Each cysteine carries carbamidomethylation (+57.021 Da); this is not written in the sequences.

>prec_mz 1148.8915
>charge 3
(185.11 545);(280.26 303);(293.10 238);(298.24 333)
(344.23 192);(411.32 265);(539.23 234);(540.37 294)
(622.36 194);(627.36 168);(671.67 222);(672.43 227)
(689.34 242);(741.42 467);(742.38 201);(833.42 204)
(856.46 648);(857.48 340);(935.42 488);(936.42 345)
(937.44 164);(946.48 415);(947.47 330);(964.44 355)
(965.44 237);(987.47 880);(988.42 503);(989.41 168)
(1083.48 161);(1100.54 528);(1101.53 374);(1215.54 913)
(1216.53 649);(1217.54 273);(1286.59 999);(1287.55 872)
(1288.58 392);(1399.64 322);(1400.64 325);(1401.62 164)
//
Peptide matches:
* FTLMEQTLPVTVYEMDFLADLMDNSELIR(+10) 99%
PTMs: a heavy SILAC label on R29
Calculated monoisotopic mass: 3443.6578 Da
Precursor error: -1.5 ppm
Share of listed intensity explained: 77%
Backbone bonds with an ion: 14 of 28
Precursor neutral mass: 3443.653 Da
Labelled peaks: {"y1": 185.11, "y2-H2O": 280.26, "y2": 298.24, "b3-H2O": 344.23, "y3": 411.32, "y4": 540.37, "b5": 622.36, "y5": 627.36, "y6": 741.42, "y6 isotope": 742.38, "b7-H2O": 833.42, "y7": 856.46, "y7 isotope": 857.48, "b8-H2O": 946.48, "b8": 964.44, "b8 isotope": 965.44, "y8": 987.47, "y8 isotope": 988.42, "y9-NH3 or y18-H2O++": 1083.48, "y9": 1100.54, "y9 isotope": 1101.53, "y10": 1215.54, "y10 isotope": 1216.53, "y11": 1286.59, "y11 isotope": 1287.55, "y12": 1399.64, "b24-H2O++": 1400.64}

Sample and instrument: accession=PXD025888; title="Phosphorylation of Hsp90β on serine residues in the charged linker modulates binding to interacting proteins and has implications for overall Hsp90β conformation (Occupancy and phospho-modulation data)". Organism(s): Homo sapiens. Instrument for these spectra: Orbitrap Fusion. Expect fragment mass errors of up to 0.5 m/z.